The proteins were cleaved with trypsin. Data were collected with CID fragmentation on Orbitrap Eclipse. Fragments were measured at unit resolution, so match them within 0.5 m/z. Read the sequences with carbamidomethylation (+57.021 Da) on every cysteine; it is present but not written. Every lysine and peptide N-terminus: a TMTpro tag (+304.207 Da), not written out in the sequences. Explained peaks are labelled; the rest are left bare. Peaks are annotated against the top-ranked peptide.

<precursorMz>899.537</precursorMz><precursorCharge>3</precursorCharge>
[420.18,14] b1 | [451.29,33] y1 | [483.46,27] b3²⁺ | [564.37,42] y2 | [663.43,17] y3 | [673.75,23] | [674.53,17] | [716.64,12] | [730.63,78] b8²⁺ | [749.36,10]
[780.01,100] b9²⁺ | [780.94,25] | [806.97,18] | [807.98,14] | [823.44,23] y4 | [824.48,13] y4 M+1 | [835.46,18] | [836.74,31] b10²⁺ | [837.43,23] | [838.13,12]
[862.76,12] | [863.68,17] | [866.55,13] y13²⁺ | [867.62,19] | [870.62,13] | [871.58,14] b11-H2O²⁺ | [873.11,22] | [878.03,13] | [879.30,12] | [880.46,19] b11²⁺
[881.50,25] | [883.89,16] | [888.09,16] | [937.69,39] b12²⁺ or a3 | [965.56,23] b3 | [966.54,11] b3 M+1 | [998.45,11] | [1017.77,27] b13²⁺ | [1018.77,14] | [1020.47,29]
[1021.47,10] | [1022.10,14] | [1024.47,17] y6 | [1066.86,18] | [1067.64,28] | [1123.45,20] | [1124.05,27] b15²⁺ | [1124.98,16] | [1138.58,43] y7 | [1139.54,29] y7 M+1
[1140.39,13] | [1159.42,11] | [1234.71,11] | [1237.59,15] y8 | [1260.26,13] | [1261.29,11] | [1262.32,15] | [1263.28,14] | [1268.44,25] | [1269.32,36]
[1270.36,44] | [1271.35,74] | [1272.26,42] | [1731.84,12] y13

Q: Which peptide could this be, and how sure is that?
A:
1. DIKPGNLLVNSNCVLK: almost certain, 99%

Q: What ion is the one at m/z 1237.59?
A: The signal at m/z 1237.59 is annotated y8: the last 8 residues (VNSNCVLK), charge 1+.